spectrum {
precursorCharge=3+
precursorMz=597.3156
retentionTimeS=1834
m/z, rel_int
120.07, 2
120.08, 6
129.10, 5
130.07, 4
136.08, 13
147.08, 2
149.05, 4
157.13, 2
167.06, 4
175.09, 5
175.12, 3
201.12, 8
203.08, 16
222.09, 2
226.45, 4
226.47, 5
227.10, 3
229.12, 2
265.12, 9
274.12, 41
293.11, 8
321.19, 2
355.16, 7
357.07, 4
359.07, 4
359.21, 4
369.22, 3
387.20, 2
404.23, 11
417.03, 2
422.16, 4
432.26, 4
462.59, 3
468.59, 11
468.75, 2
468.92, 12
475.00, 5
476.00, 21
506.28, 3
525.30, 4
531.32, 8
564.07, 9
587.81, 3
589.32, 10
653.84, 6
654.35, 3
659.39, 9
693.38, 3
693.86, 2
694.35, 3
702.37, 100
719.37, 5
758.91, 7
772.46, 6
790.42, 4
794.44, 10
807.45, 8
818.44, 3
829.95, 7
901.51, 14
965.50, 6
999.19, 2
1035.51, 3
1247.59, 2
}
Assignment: MAALPEQIEPGAGRPPR (prob. 99%)
Modified residues: none
Chemical formula: C77H128N24O23S
Error: -3.1 ppm
Intensity explained: 54%
Cleavages seen: 11 of 16
Labelled peaks: y1 175.12, y3 369.22, y8 807.45, y8++ 404.23, y9++ 468.75, y10++ 525.30, y11++ 589.32, y12++ 653.84, y13++ 702.37, y14++ 758.91, y14+++ 506.28, y15++ 794.44, y16++ 829.95, b2 203.08, b3 274.12, b4 387.20, y7-NH3 693.38, y8-NH3 790.42, y13-NH3++ 693.86, b13-H2O 1247.59, a2 175.09, a4 359.21, internal PE 227.10, internal PEQ 355.16
Apparently also in the isolation window: YEELQVTVGR (2+, m/z 597.31): b2 293.11, y4 432.26, y5 531.32, y6 659.39, y8 901.51

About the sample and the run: Sample conditions: organism: Mycobacterium smegmatis; material: cell lysate immunoprecipitate; treatment: anti-FLAG pull-down; time: 12 h growth. Digestion protease: trypsin. Instrument: orbitrap; fragmentation: HCD.